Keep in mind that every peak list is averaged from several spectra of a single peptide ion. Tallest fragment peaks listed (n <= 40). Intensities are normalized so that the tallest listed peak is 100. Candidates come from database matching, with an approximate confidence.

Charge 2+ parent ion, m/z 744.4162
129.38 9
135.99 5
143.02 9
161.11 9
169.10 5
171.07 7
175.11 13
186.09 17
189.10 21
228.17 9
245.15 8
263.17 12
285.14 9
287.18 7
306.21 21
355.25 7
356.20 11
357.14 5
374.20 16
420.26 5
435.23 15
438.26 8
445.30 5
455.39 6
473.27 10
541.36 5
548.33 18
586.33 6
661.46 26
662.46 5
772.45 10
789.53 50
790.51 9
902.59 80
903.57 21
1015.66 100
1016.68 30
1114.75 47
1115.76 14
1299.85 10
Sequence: STGQVLLQLLEMR
P(correct): 99%
Mods: none
Theoretical neutral mass: 1486.8177 Da
Explained intensity: 83%
Assignments:
mz,ion
175.11,y1
306.21,y2
435.23,y3
548.33,y4
661.46,y5
789.53,y6
902.59,y7
1015.66,y8
1114.75,y9
1299.85,y11
189.10,b2
374.20,b4
473.27,b5
586.33,b6
772.45,y6-NH3
171.07,b2-H2O
228.17,b3-H2O
356.20,b4-H2O
455.39,b5-H2O
161.11,a2
445.30,a5
662.46,y5 isotope
790.51,y6 isotope
903.57,y7 isotope
1016.68,y8 isotope
1115.76,y9 isotope

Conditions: Sample source (organism): Zea mays. Ion dissociation was performed by HCD. Expect fragment mass errors of up to 0.5 m/z.